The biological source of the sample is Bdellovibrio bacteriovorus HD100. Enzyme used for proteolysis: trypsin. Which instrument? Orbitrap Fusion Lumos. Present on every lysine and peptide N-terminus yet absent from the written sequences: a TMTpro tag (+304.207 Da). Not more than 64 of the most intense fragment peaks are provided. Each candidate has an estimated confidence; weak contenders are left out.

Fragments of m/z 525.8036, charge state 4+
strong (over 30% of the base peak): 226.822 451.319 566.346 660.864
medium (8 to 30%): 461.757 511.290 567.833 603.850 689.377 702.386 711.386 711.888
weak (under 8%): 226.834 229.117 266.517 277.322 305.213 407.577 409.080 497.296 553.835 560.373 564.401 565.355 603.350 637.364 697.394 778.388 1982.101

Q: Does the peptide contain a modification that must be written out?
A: No modification to report.

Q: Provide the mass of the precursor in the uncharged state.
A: Taking the proton mass 1.00728 off the m/z and then multiplying by 4 gives 2099.185 Da.

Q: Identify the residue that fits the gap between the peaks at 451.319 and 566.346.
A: The match is aspartate (D): gap 115.027, residue mass 115.027.

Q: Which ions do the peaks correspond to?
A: 451.32 y1 | 566.35 y2 | 461.76 b5^2+ | 511.29 b6^2+ | 567.83 b7^2+ | 603.35 b8^2+ | 660.86 b9^2+ | 711.39 b10^2+ | 702.39 b10-H2O^2+ | 229.12 EV internal | 305.21 intact tag | 603.85 b8^2+ iso1 | 711.89 b10^2+ iso1

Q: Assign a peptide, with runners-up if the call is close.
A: GRFQEVIADTIDK
Certainty: very strong, 99%

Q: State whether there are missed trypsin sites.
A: Cleavage was missed after R2, for a total of 1.

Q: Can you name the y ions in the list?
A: y1 and y2.

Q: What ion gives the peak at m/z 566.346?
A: m/z 566.346: y2, the last 2 residues (DK), charge 1+.